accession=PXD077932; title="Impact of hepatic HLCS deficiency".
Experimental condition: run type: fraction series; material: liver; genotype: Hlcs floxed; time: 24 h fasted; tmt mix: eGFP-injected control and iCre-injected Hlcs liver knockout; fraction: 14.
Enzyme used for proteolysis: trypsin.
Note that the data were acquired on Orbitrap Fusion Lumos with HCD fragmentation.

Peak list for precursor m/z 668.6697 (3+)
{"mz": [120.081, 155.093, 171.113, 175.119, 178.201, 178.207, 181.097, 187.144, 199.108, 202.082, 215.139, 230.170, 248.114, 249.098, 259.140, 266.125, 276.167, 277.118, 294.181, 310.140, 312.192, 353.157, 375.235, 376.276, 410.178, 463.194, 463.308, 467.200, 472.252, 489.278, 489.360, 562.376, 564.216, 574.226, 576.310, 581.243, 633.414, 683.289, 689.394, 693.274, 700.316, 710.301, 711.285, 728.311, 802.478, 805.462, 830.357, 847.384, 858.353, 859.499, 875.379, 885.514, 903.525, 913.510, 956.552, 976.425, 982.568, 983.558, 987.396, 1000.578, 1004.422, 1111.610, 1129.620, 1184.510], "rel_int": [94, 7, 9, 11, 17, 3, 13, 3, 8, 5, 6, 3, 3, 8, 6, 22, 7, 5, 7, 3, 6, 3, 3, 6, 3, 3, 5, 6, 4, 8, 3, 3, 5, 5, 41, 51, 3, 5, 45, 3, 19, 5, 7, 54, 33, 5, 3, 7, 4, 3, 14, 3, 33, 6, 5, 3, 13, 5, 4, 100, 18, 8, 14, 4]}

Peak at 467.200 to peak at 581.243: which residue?
The distance between the peaks is 114.043, which fits the residue mass of asparagine (N), 114.043.

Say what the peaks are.
120.081 [F immonium]; 171.113 [internal PT-CO]; 175.119 [y1]; 181.097 [internal PT-H2O]; 187.144 [internal TL-CO]; 199.108 [internal PT]; 202.082 [internal SN]; 215.139 [internal TL]; 248.114 [b2-H2O]; 249.098 [b2-NH3]; 259.140 [y2-NH3]; 266.125 [b2]; 276.167 [y2]; 277.118 [internal FE]; 294.181 [internal PTL-H2O]; 312.192 [internal PTL]; 353.157 [b3]; 375.235 [y3]; 410.178 [b4]; 467.200 [b5]; 472.252 [y4-NH3]; 489.278 [y4]; 564.216 [b6-NH3]; 576.310 [y5]; 581.243 [b6]; 689.394 [y6]; 700.316 [a7]; 710.301 [b7-H2O]; 711.285 [b7-NH3]; 728.311 [b7]; 802.478 [y7]; 847.384 [a8]; 858.353 [b8-NH3]; 875.379 [b8]; 885.514 [y8-H2O]; 903.525 [y8]; 976.425 [a9]; 982.568 [y9-H2O]; 983.558 [y9-NH3]; 987.396 [b9-NH3]; 1000.578 [y9]; 1004.422 [b9]; 1111.610 [y10-H2O]; 1129.620 [y10]; 1184.510 [b11-H2O]

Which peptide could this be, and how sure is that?
HQSGGNFFEPTLLSNVTR - 99%

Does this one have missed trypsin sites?
Zero missed sites.

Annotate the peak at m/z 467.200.
m/z 467.200: b5, the first 5 residues (HQSGG), charge 1+.

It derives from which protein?
Succinate-semialdehyde dehydrogenase, mitochondrial (Aldh5a1, Q8BWF0), residues 401 to 418.

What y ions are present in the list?
y1, y2, y3, y4, y5, y6, y7, y8, y9 and y10.